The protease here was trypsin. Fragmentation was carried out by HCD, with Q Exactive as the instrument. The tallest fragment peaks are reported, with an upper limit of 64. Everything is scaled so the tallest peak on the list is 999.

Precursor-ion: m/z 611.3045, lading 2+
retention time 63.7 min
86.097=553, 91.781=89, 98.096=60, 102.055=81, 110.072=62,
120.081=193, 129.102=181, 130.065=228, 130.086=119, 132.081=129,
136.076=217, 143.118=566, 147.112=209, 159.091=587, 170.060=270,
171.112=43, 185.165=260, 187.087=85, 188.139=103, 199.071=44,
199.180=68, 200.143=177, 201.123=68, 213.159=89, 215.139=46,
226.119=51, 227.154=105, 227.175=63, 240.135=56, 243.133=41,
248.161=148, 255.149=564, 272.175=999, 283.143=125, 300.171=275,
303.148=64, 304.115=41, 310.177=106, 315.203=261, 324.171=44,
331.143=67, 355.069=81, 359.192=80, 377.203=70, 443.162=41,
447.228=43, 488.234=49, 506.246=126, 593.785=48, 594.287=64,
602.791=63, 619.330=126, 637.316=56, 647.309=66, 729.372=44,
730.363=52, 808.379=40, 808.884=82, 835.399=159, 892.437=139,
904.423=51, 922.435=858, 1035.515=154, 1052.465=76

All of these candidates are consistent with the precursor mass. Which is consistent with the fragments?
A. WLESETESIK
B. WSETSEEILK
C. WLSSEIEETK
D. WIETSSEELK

Final answer: C, WLSSEIEETK. b and y ions that find a matching peak: 4 for A, 2 for B, 9 for C and 4 for D.

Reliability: confident
Peak assignments:
* 272.175 = a2
* 922.435 = y8
* 159.091 = imm. W
* 86.097 = imm. L/I
* 300.171 = b2
* 147.112 = y1
* 129.102 = y1-18
* 835.399 = y7
* 1035.515 = y9
* 248.161 = y2
* 619.330 = y5
* 506.246 = y4
* 130.086 = y1-17
* 102.055 = imm. E
* 359.192 = y3-18
* 377.203 = y3
* 201.123 = int(LS)
* 602.791 = p-17^2+
* 730.363 = y6-18
* 904.423 = y8-18
* 488.234 = y4-18
* 215.139 = int(EI-28)
* 304.115 = int(SSE)
* 243.133 = int(EI)